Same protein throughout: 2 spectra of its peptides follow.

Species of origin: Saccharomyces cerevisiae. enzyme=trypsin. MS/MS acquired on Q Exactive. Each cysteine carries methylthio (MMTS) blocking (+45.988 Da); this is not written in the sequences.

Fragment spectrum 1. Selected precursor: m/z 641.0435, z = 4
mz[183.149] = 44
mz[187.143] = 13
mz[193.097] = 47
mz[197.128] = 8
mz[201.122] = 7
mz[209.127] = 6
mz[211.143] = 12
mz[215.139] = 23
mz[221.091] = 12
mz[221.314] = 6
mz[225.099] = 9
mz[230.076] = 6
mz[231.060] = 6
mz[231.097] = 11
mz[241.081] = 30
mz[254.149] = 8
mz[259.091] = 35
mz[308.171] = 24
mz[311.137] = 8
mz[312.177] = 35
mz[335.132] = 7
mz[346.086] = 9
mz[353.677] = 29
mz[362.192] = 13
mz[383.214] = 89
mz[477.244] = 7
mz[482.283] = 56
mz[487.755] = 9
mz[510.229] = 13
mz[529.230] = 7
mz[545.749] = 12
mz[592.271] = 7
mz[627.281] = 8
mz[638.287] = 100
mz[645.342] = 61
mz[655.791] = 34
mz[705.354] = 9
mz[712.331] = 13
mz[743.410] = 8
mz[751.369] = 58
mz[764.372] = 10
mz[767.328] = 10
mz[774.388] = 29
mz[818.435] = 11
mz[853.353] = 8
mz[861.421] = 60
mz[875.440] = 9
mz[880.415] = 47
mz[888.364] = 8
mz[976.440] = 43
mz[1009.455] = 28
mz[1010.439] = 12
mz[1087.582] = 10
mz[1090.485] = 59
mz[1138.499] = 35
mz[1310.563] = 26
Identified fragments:
- 638.29: b6
- 383.21: y3
- 645.34: y5
- 861.42: y7
- 1090.49: y9
- 751.37: b7
- 482.28: y4
- 880.42: b8
- 193.10: GY-28 internal
- 976.44: y8
- 1138.50: b10
- 259.09: EE internal
- 312.18: y2
- 655.79: y11^2
- 241.08: EE-18 internal
- 774.39: y6
- 1009.46: b9
- 1310.56: y11
- 308.17: b3
- 510.23: b5
- 712.33: y12^2
- 221.09: GY internal
- 545.75: y9^2
- 231.10: EE-28 internal
- 225.10: HS internal
- 627.28: y10^2
- 311.14: b6-17^2
- 335.13: GYN internal
- 230.08: ND internal
Putative IDs:
- GLHSDQIEEELGYNDSEYVAHR | 0.99

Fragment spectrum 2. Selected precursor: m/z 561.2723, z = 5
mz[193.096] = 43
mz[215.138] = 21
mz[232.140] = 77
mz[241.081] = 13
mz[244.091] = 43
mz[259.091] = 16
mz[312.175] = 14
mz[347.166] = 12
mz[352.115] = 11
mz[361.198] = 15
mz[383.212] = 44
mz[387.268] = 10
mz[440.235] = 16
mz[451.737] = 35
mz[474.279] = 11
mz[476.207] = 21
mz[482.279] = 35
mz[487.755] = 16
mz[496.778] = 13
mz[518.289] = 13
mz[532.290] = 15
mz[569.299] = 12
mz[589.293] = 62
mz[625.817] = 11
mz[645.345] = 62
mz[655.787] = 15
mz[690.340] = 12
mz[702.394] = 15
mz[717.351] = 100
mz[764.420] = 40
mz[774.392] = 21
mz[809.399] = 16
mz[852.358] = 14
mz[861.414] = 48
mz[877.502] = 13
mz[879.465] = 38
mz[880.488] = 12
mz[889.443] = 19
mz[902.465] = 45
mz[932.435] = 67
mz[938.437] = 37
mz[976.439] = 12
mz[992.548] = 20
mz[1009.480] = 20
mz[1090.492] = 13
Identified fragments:
- 645.35: y5
- 861.41: y7
- 383.21: y3
- 879.47: b8
- 482.28: y4
- 774.39: y6
- 992.55: b9
- 440.24: b8^2
- 655.79: y11^2
- 312.18: y2
- 496.78: b9^2
- 1090.49: y9
- 976.44: y8
- 690.34: b12^2
- 625.82: b11^2
Putative IDs:
- IKGLHSDQIEEELGYNDSEYVAHR | 0.99

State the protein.
Glutamate 5-kinase (PRO1, P32264).

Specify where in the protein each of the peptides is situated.
IKGLHSDQIEEELGYNDSEYVAHR (397-420), GLHSDQIEEELGYNDSEYVAHR (399-420).

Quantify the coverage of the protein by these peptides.
Coverage: 24 of 428 residues, 6%.